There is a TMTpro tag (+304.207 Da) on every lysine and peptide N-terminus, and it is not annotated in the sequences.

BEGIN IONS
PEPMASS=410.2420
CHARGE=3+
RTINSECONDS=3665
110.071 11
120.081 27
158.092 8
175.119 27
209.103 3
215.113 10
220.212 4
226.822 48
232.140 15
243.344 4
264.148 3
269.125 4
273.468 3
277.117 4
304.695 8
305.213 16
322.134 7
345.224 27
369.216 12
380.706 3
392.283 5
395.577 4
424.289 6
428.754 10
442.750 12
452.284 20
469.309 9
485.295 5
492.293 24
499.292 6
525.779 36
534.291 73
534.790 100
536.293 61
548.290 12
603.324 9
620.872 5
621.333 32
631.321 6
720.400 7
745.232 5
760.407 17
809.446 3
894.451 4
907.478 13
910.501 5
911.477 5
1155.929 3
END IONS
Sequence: FREFLGR - 99%
Explained intensity: 38%; Cleavages seen: 6 of 6; Order taken from the database: none
Peak labels: immonium F at 120.08, y1-NH3 at 158.09, y1 at 175.12, y2-NH3 at 215.11, y2 at 232.14, b2++ at 304.70, cleaved tag at 305.21, y3 at 345.22, b3++ at 369.22, y6-NH3++ at 380.71, a1 at 424.29, b4++ at 442.75, b1 at 452.28, y4 at 492.29, b5++ at 499.29, y5-H2O at 603.32, y5 at 621.33, b3-NH3 at 720.40, y6-NH3 at 760.41

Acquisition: Digestion: trypsin. Acquisition was done on Orbitrap Fusion Lumos.